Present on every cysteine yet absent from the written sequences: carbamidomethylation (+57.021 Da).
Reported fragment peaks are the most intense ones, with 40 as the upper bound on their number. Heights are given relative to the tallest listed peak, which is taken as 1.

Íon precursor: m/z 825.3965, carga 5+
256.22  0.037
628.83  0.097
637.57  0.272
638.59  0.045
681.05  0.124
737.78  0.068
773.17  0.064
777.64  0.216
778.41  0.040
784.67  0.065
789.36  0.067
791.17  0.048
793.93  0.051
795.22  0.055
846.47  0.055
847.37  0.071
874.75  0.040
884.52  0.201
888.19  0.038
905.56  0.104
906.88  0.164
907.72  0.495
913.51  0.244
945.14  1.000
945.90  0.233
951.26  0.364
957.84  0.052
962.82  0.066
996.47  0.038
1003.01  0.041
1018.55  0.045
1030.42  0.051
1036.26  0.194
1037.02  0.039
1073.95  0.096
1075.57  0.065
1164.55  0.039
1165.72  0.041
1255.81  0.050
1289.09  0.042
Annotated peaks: 1018.55 (y(9)), 1075.57 (y(10) +G), 637.57 (y(12)^2 +PT), 793.93 (y(15)^2 +ISL), 791.17 (y(23)^3), 884.52 (b(25)^3), 913.51 (b(26)^3 +S), 951.26 (b(27)^3 +L), 1036.26 (b(30)^3 +PTG), 1073.95 (b(31)^3 +I), 256.22 (a(3)), 905.56 (y(8) or b(17)^2), 945.14 (b(27)-H2O^3 or b(27)-NH3^3)
ID: IVACASYKPSREESSSGSSHAVMDISLPTGISANEEDLK
P(correct): 90%
Molecular formula: C172H280N48O65S2
Share of listed intensity explained: 53%
Bond coverage: 8 of 38
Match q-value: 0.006
Protein match: Complement C5 (C5, P01031)
Taxon: Homo sapiens
Measured neutral mass: 4121.946 Da
Order taken from the database: I1-S16, G17-D24, P28-T29, S32-K39

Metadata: Sample from Homo sapiens. Sample details: material: blood plasma, immunodepleted of 14 abundant proteins. Protease: trypsin. The peptide ions were fragmented by CID; the mass spectrometer was LTQ Orbitrap Elite. The fragment scans are low resolution (about ±0.5 m/z).